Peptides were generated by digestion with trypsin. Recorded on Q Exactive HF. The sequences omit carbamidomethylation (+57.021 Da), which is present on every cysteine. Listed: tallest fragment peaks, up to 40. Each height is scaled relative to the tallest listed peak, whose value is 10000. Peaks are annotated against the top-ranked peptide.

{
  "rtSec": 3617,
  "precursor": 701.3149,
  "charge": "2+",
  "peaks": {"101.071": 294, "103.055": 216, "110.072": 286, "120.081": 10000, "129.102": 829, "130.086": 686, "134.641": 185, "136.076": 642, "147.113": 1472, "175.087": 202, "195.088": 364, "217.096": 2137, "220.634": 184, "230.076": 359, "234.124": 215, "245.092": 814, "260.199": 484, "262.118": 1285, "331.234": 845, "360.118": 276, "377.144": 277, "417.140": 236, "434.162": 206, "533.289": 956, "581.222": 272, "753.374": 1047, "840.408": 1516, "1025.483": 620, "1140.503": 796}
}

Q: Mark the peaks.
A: y(1) +K (147.113), y(2) +I (260.199), y(3) +A (331.234), y(5) +SD (533.289), y(7) +GY (753.374), y(8) +S (840.408), y(10) +GQ (1025.483), y(11) +D (1140.503), b(2) +FN (262.118), b(3) +D (377.144), b(4) +G (434.162), y(1)-H2O (129.102), y(1)-NH3 (130.086), b(2)-NH3 (245.092), b(3)-NH3 (360.118), b(4)-NH3 (417.140), a(2) (234.124), ND internal (230.076), imm. Q (101.071), imm. F (120.081), imm. Y (136.076)

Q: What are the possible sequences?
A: FNDGQSGYSDAIK
Confidence: very strong, 99%

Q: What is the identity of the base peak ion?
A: The ion imm. F gives the peak at m/z 120.081; it corresponds to the immonium ion of phenylalanine.